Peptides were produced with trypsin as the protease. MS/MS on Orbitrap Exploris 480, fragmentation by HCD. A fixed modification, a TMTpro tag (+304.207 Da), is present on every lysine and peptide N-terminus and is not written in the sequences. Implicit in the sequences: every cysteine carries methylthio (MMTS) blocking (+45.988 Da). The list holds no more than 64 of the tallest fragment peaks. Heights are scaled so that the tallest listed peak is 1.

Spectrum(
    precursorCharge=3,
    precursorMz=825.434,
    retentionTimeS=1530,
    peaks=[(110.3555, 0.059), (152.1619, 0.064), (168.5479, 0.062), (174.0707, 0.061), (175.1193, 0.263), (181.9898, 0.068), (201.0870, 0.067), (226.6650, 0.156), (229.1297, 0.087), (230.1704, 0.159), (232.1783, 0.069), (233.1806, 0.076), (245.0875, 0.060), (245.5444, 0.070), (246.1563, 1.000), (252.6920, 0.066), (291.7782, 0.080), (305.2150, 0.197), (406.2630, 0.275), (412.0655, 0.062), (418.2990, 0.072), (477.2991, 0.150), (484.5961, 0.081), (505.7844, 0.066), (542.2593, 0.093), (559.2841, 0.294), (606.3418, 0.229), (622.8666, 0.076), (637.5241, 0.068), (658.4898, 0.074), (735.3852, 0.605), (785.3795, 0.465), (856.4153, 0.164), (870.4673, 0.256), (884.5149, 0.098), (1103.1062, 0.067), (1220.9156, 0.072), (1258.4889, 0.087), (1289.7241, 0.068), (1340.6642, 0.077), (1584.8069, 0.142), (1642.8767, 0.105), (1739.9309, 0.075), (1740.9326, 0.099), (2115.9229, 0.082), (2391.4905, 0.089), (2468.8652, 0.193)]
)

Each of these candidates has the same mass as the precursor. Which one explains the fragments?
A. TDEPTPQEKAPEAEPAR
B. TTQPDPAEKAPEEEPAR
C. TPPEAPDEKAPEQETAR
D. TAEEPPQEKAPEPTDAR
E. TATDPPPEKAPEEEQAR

Result: D, TAEEPPQEKAPEPTDAR. Matched b and y ions per candidate: 3 for A, 3 for B, 3 for C, 12 for D and 4 for E.

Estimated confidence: 0.99
Identified fragments: 175.1193 -> y1; 246.1563 -> y2; 559.2841 -> y5; 785.3795 -> y7; 856.4153 -> y8; 1642.8767 -> y12; 1739.9309 -> y13; 870.4673 -> y13(2+); 406.2630 -> b1; 477.2991 -> b2; 606.3418 -> b3; 735.3852 -> b4; 229.1297 -> y2-17; 542.2593 -> y5-17; 201.0870 -> internal AE; 884.5149 -> internal PPQEK; 305.2150 -> tag ion; 1740.9326 -> y13+i